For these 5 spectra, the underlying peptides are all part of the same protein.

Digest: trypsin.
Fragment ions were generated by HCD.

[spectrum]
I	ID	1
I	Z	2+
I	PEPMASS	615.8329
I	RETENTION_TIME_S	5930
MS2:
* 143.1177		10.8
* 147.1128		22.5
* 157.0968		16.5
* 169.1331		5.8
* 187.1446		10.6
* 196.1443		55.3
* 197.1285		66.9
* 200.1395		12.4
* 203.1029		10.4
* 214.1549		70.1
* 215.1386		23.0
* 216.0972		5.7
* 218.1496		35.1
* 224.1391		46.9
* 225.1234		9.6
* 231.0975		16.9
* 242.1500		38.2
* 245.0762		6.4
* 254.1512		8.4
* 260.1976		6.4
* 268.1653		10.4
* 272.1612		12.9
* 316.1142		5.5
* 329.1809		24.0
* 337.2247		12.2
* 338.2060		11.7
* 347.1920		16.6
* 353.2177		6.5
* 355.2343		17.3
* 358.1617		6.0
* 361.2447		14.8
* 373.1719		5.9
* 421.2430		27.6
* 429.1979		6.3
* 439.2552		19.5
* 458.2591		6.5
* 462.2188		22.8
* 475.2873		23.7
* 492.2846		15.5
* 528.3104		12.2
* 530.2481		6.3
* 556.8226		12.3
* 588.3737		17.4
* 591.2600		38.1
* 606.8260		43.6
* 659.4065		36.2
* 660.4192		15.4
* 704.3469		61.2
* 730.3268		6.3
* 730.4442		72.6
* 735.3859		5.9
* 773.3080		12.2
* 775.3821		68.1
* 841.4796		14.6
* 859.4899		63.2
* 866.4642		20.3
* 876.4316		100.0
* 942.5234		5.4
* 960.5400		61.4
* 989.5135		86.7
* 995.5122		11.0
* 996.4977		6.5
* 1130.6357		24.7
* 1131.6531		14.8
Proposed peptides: {"QLLTALEDEAK": 0.99}
Fragment matches:
y1	147.1128
internal LT-CO	187.1446
internal LT-H2O	197.1285
y2-H2O	200.1395
a2	214.1549
internal LT	215.1386
y2	218.1496
b2-H2O	224.1391
b2-NH3	225.1234
b2	242.1500
internal ED	245.0762
internal DEA	316.1142
y3-H2O	329.1809
b3-H2O	337.2247
b3-NH3	338.2060
y3	347.1920
b3	355.2343
internal LED	358.1617
internal ALED	429.1979
b4-NH3	439.2552
y4	462.2188
y5	591.2600
precursor-H2O^2+	606.8260
y6	704.3469
y7	775.3821
b8-H2O	866.4642
y8	876.4316
y9	989.5135
b9-H2O	995.5122

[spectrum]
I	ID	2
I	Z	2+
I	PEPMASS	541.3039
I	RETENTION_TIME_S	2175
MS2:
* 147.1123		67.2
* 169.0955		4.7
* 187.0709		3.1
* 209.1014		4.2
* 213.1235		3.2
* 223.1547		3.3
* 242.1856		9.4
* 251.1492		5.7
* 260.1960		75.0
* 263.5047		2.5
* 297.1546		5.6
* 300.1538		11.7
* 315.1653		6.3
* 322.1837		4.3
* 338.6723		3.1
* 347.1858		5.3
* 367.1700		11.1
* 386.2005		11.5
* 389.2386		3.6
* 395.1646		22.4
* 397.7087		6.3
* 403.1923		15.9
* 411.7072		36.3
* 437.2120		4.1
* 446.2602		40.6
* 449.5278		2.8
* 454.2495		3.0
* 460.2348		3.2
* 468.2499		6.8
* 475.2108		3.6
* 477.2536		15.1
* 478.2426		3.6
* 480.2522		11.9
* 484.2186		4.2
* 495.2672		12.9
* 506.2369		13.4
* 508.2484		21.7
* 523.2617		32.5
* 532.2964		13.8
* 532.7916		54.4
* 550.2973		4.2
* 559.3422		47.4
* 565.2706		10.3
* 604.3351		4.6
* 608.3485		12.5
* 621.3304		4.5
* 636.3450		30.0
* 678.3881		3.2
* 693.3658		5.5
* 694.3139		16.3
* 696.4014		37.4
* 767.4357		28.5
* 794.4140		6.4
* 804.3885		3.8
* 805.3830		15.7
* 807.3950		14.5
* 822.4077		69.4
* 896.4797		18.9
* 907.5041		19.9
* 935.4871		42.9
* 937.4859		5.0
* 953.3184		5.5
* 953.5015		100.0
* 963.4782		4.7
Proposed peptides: {"KGEAHIGELK": 0.99}
Fragment matches:
y1	147.1123
b2-NH3	169.0955
internal GE	187.0709
internal AH	209.1014
internal HI-CO	223.1547
y2-H2O	242.1856
internal HI	251.1492
y2	260.1960
b3-H2O	297.1546
internal IGE	300.1538
b3	315.1653
internal AHI	322.1837
b7-NH3^2+	338.6723
b7^2+	347.1858
b4	386.2005
y3	389.2386
internal GEAH	395.1646
b8-NH3^2+	403.1923
b8^2+	411.7072
internal HIGE	437.2120
y4	446.2602
b9^2+	468.2499
y9^2+	477.2536
a5	495.2672
b5-NH3	506.2369
b5	523.2617
precursor-H2O^2+	532.2964
precursor-NH3^2+	532.7916
y5	559.3422
a6	608.3485
b6	636.3450
y6-H2O	678.3881
b7	693.3658
y6	696.4014
y7	767.4357
a8	794.4140
b8-NH3	805.3830
b8	822.4077
y8	896.4797
b9	935.4871
y9	953.5015

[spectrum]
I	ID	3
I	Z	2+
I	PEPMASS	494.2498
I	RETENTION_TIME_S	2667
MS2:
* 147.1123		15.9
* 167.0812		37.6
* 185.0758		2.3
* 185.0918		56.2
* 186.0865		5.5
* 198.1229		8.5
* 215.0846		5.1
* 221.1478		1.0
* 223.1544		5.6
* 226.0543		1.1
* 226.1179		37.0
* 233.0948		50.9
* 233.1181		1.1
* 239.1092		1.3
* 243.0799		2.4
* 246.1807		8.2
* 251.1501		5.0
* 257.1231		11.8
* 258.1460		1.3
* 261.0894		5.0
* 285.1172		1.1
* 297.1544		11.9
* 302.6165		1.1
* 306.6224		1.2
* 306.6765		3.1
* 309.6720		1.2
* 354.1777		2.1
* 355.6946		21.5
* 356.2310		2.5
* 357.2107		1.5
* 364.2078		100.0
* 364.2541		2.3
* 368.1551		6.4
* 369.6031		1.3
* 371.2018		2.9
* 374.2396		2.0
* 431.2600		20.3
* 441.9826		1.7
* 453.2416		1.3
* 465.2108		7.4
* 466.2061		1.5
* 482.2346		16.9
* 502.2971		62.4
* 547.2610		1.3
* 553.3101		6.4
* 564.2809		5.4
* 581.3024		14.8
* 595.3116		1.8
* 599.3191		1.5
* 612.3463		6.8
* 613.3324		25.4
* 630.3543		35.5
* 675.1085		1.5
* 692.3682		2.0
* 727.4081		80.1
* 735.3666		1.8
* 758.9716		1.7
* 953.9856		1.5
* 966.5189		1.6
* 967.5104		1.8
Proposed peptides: {"EMPQAGQVK": 0.99}
Fragment matches:
y1	147.1123
internal GQ	186.0865
internal PQ-CO	198.1229
internal PQ	226.1179
a2	233.0948
b2-H2O	243.0799
y2	246.1807
internal QAG	257.1231
b2	261.0894
internal PQA	297.1544
internal PQAG	354.1777
y7-NH3^2+	355.6946
y3-H2O	356.2310
y3-NH3	357.2107
y7^2+	364.2078
y3	374.2396
y4	431.2600
internal PQAGQ	482.2346
y5	502.2971
internal PQAGQV	581.3024
y6-NH3	613.3324
y6	630.3543
y7	727.4081

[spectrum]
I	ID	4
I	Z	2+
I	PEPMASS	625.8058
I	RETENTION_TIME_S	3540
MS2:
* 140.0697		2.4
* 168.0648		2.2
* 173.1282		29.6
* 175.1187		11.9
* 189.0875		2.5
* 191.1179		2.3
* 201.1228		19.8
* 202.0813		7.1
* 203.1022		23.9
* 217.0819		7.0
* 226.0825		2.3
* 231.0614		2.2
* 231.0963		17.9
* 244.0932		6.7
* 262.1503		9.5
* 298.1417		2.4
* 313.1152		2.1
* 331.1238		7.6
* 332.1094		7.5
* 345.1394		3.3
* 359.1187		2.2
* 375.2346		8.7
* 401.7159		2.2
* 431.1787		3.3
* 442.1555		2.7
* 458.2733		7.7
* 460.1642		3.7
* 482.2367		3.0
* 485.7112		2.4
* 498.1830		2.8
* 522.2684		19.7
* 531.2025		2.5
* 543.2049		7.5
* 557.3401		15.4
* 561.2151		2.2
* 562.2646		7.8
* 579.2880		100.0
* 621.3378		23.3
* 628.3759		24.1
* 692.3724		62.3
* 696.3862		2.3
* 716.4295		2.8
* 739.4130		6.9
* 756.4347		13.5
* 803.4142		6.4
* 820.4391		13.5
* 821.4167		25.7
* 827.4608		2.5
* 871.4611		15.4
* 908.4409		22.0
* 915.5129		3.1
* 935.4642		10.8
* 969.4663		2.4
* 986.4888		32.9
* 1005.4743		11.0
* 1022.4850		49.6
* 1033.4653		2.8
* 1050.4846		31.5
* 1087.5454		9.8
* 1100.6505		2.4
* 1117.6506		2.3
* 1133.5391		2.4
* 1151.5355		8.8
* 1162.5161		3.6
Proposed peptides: {"VTDDQAVM(+15.99)LSR": 0.99}
Fragment matches:
a2	173.1282
y1	175.1187
b2	201.1228
y2	262.1503
b3-H2O	298.1417
internal TDD	332.1094
internal DDQ	359.1187
y3	375.2346
y7-H2O^2+	401.7159
b4	431.1787
y4-CH4SO	458.2733
internal TDDQ	460.1642
y4	522.2684
y5-CH4SO	557.3401
y5	621.3378
y6-CH4SO	628.3759
y6	692.3724
y7-CH4SO	756.4347
y7-NH3	803.4142
y7	820.4391
y8-CH4SO	871.4611
y8	935.4642
y9-CH4SO	986.4888
y9-NH3	1033.4653
y9	1050.4846
y10	1151.5355

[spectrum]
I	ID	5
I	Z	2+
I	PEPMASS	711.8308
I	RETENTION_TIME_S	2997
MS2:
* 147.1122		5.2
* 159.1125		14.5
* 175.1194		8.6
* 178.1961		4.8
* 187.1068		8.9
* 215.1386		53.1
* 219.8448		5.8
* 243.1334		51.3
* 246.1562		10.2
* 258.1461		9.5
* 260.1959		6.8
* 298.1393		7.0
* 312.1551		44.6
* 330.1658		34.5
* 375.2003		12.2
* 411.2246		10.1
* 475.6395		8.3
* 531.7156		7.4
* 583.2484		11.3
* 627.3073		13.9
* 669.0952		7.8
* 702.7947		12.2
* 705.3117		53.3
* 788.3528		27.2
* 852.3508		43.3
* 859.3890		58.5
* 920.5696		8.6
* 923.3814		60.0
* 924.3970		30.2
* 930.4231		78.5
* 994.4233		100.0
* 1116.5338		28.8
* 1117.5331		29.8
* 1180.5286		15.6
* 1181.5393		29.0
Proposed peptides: {"LESVAAM(+15.99)SQDEAR": 0.99}
Fragment matches:
internal SV-CO	159.1125
y1	175.1194
internal SV	187.1068
a2	215.1386
b2	243.1334
y2	246.1562
internal SVA	258.1461
b3-H2O	312.1551
b3	330.1658
y3	375.2003
b4-H2O	411.2246
y6	705.3117
y7-CH4SO	788.3528
y7	852.3508
y8-CH4SO	859.3890
y8	923.3814
y9-CH4SO	930.4231
y9	994.4233
y11-CH4SO	1116.5338
y11-CH4SO M+1	1117.5331
y11	1180.5286

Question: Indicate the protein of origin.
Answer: Ribonuclease Y 1 (rny1, Q6MNQ3, Bdellovibrio bacteriovorus).

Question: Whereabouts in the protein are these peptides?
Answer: KGEAHIGELK (133-142), LESVAAMSQDEAR (145-157), QLLTALEDEAK (159-169), VTDDQAVMLSR (480-490), EMPQAGQVK (499-507).

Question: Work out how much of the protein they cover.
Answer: 10% of the protein: 54 of 521 residues.